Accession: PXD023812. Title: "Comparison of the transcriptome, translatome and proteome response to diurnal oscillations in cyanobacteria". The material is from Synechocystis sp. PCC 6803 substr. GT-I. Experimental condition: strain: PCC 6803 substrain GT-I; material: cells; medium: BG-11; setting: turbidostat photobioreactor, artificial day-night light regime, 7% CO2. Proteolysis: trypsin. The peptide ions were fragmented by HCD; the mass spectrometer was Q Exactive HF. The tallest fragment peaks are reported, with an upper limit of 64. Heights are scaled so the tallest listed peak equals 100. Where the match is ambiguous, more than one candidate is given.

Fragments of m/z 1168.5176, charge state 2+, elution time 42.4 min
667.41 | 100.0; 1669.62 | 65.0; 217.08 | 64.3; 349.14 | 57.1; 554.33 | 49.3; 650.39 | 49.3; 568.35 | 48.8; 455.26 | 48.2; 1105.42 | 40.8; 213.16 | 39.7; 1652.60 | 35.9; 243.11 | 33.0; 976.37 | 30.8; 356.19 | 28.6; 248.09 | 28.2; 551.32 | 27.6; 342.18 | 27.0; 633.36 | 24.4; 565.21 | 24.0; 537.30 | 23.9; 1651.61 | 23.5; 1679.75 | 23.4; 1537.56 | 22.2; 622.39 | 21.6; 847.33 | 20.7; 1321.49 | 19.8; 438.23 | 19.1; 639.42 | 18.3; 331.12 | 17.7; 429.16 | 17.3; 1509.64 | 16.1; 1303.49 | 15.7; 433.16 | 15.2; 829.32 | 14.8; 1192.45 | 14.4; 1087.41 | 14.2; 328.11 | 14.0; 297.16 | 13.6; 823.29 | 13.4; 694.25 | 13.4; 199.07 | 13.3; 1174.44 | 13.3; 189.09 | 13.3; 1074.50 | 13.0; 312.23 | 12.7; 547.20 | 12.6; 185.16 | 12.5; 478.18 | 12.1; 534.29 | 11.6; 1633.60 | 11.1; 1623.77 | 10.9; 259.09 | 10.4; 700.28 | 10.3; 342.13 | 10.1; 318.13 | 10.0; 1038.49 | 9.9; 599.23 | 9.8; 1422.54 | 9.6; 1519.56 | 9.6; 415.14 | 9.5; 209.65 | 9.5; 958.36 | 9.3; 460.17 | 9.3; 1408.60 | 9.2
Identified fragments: a2+ 185.16, int ST 189.09, int ES-H2O 199.07, b2+ 213.16, int ES 217.08, int NQ 243.11, y2+ 248.09, int EE 259.09, b3+ 312.23, int SET 318.13, y3-H2O+ 331.12, int PED 342.13, int VNQ 342.18, y3+ 349.14, int NQL 356.19, int PEDS 429.16, int SETD 433.16, int LVNQ 455.26, y4-H2O+ 460.17, y4+ 478.18, b5-NH3+ 537.30, y5-H2O+ 547.20, b5+ 554.33, y5+ 565.21, a6+ 639.42, b6-NH3+ 650.39, b6+ 667.41, y6+ 694.25, y7+ 823.29, y15-H2O+ 1651.61, y15-NH3+ 1652.60, y15+ 1669.62
Top hit: VLVNQLPEDSSTTEEESETDN
How sure: 99%
Theoretical neutral mass: 2335.0187 Da
Error: +0.8 ppm
Matched intensity: 62%
Backbone bonds with an ion: 10 of 20
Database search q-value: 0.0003
Source protein: UPF0053 protein sll0260 (sll0260, P74409)
Organism: Synechocystis sp.
Order not shown by the fragments: V1-L2, N4-Q5, P7-E14, D20-N21